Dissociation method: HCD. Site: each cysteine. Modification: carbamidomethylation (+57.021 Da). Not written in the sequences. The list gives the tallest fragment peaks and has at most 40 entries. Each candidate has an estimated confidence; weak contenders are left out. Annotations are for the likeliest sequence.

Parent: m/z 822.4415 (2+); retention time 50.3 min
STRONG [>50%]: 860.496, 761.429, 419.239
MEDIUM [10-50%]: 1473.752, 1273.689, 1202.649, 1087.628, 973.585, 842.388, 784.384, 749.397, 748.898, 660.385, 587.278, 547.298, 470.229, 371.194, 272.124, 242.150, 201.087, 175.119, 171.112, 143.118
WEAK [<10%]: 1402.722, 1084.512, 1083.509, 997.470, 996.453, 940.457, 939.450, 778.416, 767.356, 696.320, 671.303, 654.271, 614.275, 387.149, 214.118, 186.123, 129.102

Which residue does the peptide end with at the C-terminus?
R (arginine).

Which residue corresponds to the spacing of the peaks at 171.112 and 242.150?
Subtraction gives 71.038, which matches the residue mass of alanine (A) (71.037).

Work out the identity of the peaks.
175.119 (y1 +R); 419.239 (y3 +PF); 547.298 (y4 +Q); 660.385 (y5 +L); 761.429 (y6 +T); 860.496 (y7 +V); 973.585 (y8 +I); 1087.628 (y9 +N); 1202.649 (y10 +D); 1273.689 (y11 +A); 1402.722 (y12 +E); 171.112 (b2 +AV); 242.150 (b3 +A); 371.194 (b4 +E); 671.303 (b7 +ADN); 784.384 (b8 +I); 778.416 (y14-NH3++); 654.271 (b7-NH3); 767.356 (b8-NH3); 143.118 (a2); 201.087 (internal AE); 272.124 (internal AEA); 387.149 (internal AEAD)

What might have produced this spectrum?
AVAEADNIVTLQPFR
Confidence in the match: 0.99